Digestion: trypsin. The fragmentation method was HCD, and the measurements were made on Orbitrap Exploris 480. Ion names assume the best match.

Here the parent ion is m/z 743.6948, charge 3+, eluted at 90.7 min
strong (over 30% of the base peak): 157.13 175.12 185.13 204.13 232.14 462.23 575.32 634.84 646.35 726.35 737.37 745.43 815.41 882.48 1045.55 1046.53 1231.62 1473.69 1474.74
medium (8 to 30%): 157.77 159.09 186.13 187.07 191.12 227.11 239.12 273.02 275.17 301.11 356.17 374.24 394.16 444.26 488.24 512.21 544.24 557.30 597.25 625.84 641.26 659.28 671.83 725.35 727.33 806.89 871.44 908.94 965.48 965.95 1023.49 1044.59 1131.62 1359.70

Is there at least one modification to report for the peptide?
No, there is none to report.

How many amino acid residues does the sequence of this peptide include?
Number of residues: 21.

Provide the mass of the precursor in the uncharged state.
(m/z − 1.00728) × 3 = 2228.063 Da.

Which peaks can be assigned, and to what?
{"y1": 175.12, "y2": 232.14, "y4": 462.23, "y5": 575.32, "y6": 646.35, "y7": 745.43, "y8": 882.48, "y9": 1045.55, "y10": 1231.62, "y11": 1359.70, "y12(2+)": 737.37, "y14(2+)": 815.41, "y18(2+)": 965.48, "b2": 185.13, "y5-H2O": 557.30, "y11-NH3(2+)": 671.83, "y14-NH3(2+)": 806.89, "a2": 157.13, "internal AD": 187.07, "internal ADGG": 301.11, "Imm-W": 159.09}

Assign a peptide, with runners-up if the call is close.
IADGGGEGVNQWYHVALTEGR
Estimated confidence: 99%
Could also be: none

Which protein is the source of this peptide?
Pseudouridine synthase (Rmet_2034, Q1LLR3), residues 401 to 421.

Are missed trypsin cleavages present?
No.